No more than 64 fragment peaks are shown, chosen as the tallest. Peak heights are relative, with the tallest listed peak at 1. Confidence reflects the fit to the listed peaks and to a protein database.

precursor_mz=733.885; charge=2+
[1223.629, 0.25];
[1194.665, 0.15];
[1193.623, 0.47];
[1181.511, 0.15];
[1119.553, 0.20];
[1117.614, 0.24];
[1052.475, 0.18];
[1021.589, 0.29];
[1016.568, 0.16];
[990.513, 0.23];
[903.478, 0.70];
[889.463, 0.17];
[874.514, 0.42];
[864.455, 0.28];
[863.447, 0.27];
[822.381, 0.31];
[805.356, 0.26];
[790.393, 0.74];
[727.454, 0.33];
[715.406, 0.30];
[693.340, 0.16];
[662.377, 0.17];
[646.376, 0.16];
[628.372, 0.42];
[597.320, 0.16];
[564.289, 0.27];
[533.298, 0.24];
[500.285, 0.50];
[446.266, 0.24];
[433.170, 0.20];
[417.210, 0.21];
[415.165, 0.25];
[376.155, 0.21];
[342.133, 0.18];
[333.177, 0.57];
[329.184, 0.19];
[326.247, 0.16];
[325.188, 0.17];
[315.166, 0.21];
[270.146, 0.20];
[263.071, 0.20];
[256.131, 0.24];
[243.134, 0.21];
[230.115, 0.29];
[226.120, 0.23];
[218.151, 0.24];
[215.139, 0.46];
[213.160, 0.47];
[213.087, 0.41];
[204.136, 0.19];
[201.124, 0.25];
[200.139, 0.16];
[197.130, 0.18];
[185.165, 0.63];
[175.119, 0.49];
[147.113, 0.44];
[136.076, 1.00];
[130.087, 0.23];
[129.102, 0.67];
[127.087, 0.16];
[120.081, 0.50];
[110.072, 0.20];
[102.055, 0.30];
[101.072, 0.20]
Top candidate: SSVGDFFVKPLDR
Confidence: near certain, 99%
Modifications: none
Calculated mass: 1465.7565 Da
Intensity explained: 20%
Neutral mass: 1465.755 Da
Order not shown by the fragments: S1-V3, G4-D5, P10-D12
Ion assignments:
| m/z | ion |
|---|---|
| 120.081 | Imm-F |
| 175.119 | y1 |
| 256.131 | b3-H2O |
| 500.285 | y4 |
| 597.320 | y10²⁺ |
| 628.372 | y5 |
| 727.454 | y6 |
| 874.514 | y7 |
| 1021.589 | y8 |
| 1193.623 | y10 |

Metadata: Digestion: trypsin. The fragments were produced by HCD.